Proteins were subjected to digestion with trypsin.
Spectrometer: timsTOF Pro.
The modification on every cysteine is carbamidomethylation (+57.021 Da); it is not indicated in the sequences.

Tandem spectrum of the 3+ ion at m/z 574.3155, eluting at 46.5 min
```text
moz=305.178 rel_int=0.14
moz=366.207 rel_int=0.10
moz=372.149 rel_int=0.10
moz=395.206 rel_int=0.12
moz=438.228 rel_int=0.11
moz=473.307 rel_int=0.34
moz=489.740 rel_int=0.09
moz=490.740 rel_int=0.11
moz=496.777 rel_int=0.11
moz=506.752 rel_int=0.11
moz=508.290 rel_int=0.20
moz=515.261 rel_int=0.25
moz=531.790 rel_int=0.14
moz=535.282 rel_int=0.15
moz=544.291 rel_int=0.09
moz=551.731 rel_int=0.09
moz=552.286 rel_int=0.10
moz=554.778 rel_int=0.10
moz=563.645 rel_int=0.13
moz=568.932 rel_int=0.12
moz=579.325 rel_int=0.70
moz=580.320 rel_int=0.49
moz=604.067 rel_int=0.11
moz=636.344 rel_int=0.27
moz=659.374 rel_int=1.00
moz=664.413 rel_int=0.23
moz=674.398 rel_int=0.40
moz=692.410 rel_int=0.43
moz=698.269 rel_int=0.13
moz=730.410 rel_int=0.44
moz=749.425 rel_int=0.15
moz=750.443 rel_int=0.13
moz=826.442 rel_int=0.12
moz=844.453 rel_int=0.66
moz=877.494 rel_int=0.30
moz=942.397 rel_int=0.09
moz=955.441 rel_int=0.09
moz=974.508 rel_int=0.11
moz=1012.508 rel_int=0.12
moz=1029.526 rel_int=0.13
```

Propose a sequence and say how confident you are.
1. GHTVIAIGQNAGEVAGVK, probability 0.99

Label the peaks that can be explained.
473.31 -> y5; 659.37 -> y7; 730.41 -> y8; 844.45 -> y9; 1029.53 -> y11; 395.21 -> b4; 508.29 -> b5; 579.33 -> b6; 692.41 -> b7; 749.43 -> b8; 877.49 -> b9; 531.79 -> b11²⁺; 826.44 -> y9-H2O; 1012.51 -> y11-NH3; 506.75 -> y11-NH3²⁺; 674.40 -> b7-H2O; 974.51 -> b10-NH3; 664.41 -> a7; 372.15 -> NAGE internal